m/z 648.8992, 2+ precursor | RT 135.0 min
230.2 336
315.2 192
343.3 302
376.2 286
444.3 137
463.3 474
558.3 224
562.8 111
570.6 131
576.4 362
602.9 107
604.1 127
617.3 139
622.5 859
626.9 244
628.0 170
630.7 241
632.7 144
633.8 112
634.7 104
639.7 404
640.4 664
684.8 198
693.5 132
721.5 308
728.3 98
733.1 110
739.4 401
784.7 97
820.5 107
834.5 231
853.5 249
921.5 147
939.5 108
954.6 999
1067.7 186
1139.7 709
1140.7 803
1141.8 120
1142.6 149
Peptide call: [+229.1629]-ITNYLSK[+229.1629]
Probability correct: 0.99
Alternative assignments: none
Modifications: a TMT 6/10/11-plex tag on the N-terminus and a TMT 6/10/11-plex tag on K7
Chemical formula: C54[13C]8H103N11[15N]2O16
Monoisotopic mass: 1295.7855 Da
Precursor error: -1.3 ppm
Intensity explained: 45%
Bond coverage: 6 of 6
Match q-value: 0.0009
Species: Rattus norvegicus
Annotation:
315.2  a(1)
343.3  b(1)
376.2  y(1)
444.3  b(2)
463.3  y(2)
558.3  b(3)
576.4  y(3)
640.4  precursor-H2O++
721.5  b(4)
739.4  y(4)
834.5  b(5)
853.5  y(5)
921.5  b(6)
954.6  y(6)

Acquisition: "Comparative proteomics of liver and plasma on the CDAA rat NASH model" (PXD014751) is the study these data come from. The biological material was derived from Rattus norvegicus. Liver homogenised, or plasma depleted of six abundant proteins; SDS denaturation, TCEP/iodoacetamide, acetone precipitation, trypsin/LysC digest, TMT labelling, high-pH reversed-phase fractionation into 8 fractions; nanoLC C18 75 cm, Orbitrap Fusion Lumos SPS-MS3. Recorded for this sample: strain: Han Wistar (RjHan:WI); time: 12 weeks on diet; diet: CDAA and CSAA animals mixed in one TMT plex. Protein cleavage by trypsin. The fragmentation method was CID, and the measurements were made on Orbitrap Fusion Lumos. Low-resolution MS/MS; allow 0.5 m/z on fragment masses.